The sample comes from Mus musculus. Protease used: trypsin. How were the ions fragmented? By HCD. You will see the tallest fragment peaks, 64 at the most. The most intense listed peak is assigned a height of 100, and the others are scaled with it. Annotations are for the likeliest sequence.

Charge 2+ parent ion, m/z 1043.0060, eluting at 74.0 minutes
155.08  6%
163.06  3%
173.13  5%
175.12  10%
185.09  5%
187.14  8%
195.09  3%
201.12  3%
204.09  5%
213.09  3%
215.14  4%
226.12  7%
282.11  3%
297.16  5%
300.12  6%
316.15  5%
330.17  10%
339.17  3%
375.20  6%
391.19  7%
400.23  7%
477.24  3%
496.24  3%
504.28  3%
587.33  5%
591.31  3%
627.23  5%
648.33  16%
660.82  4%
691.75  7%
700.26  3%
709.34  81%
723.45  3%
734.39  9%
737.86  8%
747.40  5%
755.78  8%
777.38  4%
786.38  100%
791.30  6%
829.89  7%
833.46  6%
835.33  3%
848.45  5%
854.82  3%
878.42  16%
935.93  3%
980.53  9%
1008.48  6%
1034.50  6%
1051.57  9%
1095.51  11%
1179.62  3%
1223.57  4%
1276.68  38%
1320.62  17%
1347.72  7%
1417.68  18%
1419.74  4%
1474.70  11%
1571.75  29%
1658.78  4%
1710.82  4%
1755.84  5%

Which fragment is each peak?
y1 +R: 175.12
y3 +SE: 391.19
y4 +L: 504.28
y5 +S: 591.31
y6 +G: 648.33
y7 +V: 747.40
y8 +T: 848.45
y9 +C[Carbamidomethyl]: 1008.48
y10 +S: 1095.51
y11 +Q: 1223.57
y12 +P: 1320.62
y12^2: 660.82
y13 +P: 1417.68
y13^2: 709.34
y14 +G: 1474.70
y14^2: 737.86
y15 +P: 1571.75
y15^2: 786.38
y16 +S: 1658.78
y16^2: 829.89
y17 +P: 1755.84
y17^2: 878.42
y18^2 +D: 935.93
b2 +TL: 215.14
b3 +D: 330.17
b5-H2O: 496.24
a2: 187.14
internal PG: 155.08
internal TV-CO: 173.13
internal PS: 185.09
internal TV: 201.12
internal DP: 213.09
internal PQ: 226.12
internal DPS-H2O: 282.11
internal DPS: 300.12
internal PSPG: 339.17
internal PGPPQ: 477.24

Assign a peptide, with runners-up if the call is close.
TLDPSPGPPQSC[Carbamidomethyl]TVGSLSER
Probability correct: 0.99
Other possibilities: none

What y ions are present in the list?
y1, y3, y4, y5, y6, y7, y8, y9, y10, y11, y12, y13, y14, y15, y16, y17 and y18.

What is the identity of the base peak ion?
m/z 786.38, ion y15^2, the last 15 residues (PGPPQSCTVGSLSER), charge 2+.